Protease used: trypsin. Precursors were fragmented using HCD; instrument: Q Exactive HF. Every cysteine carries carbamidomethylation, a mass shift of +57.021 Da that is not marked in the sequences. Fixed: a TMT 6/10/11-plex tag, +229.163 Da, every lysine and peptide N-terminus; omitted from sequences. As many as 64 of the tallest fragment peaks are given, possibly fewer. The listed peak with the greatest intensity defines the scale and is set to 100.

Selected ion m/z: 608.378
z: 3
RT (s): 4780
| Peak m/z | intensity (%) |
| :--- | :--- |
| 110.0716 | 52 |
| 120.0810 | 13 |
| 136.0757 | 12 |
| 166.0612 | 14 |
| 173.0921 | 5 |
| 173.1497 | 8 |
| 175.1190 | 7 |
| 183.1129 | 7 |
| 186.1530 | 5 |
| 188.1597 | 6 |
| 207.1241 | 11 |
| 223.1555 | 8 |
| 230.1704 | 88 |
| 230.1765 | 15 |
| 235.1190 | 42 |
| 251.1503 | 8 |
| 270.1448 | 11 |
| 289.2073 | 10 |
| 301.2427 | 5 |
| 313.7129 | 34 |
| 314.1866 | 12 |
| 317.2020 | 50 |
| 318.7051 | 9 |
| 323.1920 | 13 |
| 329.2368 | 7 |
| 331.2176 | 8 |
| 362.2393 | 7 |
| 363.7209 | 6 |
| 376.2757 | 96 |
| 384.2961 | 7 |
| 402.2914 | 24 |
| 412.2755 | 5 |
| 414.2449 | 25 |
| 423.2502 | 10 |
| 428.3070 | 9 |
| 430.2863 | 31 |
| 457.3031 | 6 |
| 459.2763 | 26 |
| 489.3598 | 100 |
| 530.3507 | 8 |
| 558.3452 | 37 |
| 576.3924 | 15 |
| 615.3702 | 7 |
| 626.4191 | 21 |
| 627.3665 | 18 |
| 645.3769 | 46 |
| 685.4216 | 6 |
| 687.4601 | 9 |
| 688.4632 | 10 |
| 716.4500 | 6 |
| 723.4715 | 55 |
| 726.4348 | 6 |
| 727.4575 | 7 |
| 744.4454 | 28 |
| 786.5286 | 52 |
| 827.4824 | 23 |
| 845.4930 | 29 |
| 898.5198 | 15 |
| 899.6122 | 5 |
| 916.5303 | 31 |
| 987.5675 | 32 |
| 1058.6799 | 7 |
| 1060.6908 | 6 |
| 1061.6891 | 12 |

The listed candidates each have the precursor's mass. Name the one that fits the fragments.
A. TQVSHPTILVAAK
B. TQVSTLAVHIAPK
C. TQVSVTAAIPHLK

C.

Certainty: 0.99
Annotated peaks:
- 489.3598: y2
- 376.2757: y1
- 230.1704: tag ion
- 723.4715: y4
- 110.0716: imm H
- 645.3769: b4
- 235.1190: internal PH
- 558.3452: b3
- 313.7129: y3^2
- 987.5675: b8
- 916.5303: b7
- 845.4930: b6
- 744.4454: b5
- 459.2763: b2
- 827.4824: b6-18
- 626.4191: y3
- 627.3665: b4-18
- 898.5198: b7-18
- 207.1241: internal PH-28
- 530.3507: a3
- 331.2176: b1
- 251.1503: internal HL
- 223.1555: internal HL-28
- 362.2393: y4^2
- 716.4500: a5
- 726.4348: b5-18
- 173.0921: internal TA
Another precursor seems to contribute: SIPLSIK, 2+, precursor 608.41. Ions: b2 430.2863, y3 576.3924, b5 727.4575, y5 786.5286, y6 899.6122